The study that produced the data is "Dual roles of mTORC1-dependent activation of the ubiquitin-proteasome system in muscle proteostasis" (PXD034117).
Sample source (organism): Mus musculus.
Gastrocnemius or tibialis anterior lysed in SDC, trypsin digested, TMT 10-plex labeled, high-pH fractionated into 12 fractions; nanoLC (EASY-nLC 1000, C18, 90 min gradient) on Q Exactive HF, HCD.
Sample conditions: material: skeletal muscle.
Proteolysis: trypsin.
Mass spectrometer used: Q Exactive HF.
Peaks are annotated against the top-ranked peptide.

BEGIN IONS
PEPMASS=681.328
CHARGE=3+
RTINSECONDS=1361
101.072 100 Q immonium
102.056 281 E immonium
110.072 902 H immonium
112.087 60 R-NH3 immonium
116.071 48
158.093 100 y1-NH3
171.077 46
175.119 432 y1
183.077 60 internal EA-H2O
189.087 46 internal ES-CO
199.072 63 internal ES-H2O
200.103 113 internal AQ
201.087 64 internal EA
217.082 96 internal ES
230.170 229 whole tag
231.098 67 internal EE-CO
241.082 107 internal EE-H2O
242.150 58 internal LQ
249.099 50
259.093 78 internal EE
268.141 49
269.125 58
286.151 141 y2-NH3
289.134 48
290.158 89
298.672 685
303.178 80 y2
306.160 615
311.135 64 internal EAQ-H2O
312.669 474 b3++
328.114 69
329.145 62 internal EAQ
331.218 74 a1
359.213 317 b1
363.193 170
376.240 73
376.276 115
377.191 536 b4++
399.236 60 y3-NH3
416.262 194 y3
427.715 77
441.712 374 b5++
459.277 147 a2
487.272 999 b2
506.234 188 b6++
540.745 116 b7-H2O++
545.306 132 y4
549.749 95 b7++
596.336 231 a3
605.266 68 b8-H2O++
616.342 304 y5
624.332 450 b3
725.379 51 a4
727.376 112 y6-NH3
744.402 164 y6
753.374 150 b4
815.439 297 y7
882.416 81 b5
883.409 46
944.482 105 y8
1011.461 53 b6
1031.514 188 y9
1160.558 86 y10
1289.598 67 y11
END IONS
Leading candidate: (+229.16)-EQHEEESEAQAELQR - very strong
Formula: C80[13C]4H133N24[15N]O34
Monoisotopic mass: 2040.9551 Da
Matched intensity: 81%
Bonds covered: 14 of 14
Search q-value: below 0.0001
Protein match: Myosin-7B (Myh7b, A2AQP0)
Protein positions: 1352-1366
Precursor neutral mass: 2040.962 Da
Order taken from the database: none